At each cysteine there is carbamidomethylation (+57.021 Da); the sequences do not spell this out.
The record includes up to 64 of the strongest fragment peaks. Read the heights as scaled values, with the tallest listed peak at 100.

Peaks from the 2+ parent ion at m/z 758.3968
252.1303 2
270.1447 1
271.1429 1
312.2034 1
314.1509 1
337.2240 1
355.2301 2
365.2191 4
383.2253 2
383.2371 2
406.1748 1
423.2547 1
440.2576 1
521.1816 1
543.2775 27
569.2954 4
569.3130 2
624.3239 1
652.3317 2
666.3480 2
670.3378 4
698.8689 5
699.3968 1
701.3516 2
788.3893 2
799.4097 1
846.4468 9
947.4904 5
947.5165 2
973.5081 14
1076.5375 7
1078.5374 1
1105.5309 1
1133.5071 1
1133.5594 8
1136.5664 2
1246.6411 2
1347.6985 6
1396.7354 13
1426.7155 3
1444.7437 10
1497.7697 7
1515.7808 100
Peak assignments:
y5 543.2775
y7 +FR 846.4468
y8 +T 947.4904
y9 +E 1076.5375
y10 +G 1133.5594
y11 +L 1246.6411
y12 +T 1347.6985
y13 +P 1444.7437
b3 +APT 270.1447
b4 +L 383.2253
b5 +G 440.2576
b6 +E 569.2954
b7 +T 670.3378
b9 +FR 973.5081
b13 1396.7354
b13^2+ 698.8689
y13-H2O 1426.7155
b3-H2O 252.1303
b4-H2O 365.2191
b7-H2O 652.3317
b8-H2O 799.4097
parent 1515.7808
Proposed peptide: APTLGETFRPPTQT (prob. 0.99)
Modified residues: none; Matched intensity: 86%; Species: Caulobacter vibrioides; Specificity: one end was not made by the enzyme

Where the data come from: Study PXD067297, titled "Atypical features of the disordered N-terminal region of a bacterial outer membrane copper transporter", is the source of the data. The specimen is from Caulobacter vibrioides NA1000. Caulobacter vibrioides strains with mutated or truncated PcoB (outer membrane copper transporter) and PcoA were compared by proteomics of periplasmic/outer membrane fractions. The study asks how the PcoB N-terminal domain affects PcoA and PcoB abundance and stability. Sample conditions: strain: NA1000; medium: PYE. The proteins had been digested by trypsin. Instrument | timsTOF Pro.